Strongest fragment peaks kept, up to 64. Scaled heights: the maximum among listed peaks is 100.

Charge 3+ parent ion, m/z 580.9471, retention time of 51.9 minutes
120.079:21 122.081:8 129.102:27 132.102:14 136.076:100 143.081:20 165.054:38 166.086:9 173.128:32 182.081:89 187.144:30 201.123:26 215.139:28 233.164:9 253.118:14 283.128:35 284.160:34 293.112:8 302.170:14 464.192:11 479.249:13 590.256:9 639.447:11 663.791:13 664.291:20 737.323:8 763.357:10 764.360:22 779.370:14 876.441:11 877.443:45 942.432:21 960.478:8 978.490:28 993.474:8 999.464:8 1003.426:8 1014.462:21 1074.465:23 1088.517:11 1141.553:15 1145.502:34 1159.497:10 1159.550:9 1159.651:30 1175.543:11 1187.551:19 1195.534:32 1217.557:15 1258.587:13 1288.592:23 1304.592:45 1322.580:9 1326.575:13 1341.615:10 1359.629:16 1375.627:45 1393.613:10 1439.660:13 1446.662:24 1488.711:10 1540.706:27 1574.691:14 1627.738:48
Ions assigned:
y1	182.08
y2	253.12
y5	590.26
y6	737.32
y8	993.47
y10	1195.53
y11	1326.58
y11++	663.79
y12	1439.66
y13	1540.71
y14	1627.74
b2	201.12
b3	302.17
b8	876.44
b13	1488.71
b3-H2O	284.16
a2	173.13
immonium F	120.08
immonium Y	136.08
y11++ isotope	664.29
Leading candidate: ISTLMSDKQFHEAAY (confidence 99%)
Modified residues: none
Formula: C77H117N19O25S
Share of listed intensity explained: 40%
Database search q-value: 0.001
Protein's organism: Homo sapiens

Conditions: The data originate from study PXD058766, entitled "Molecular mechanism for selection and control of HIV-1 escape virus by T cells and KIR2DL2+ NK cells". The study's record names Homo sapiens and Human immunodeficiency virus 1. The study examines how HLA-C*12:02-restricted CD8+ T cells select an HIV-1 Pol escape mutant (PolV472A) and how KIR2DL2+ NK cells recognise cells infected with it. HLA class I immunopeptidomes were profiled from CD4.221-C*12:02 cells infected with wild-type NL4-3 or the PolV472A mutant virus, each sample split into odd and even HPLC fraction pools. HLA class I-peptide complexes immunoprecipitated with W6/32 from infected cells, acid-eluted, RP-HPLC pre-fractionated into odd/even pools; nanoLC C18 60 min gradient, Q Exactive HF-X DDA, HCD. Conditions of this sample: strain: CD4.221-C*12:02; material: B lymphoblastoid cells; treatment: HIV-1 NL4-3 infection; genotype: virus wild type; time: 3 days post infection; extract: HLA class I peptides (W6/32 immunoprecipitation); fraction: odd fraction pool. The peptides were analyzed without enzymatic digestion.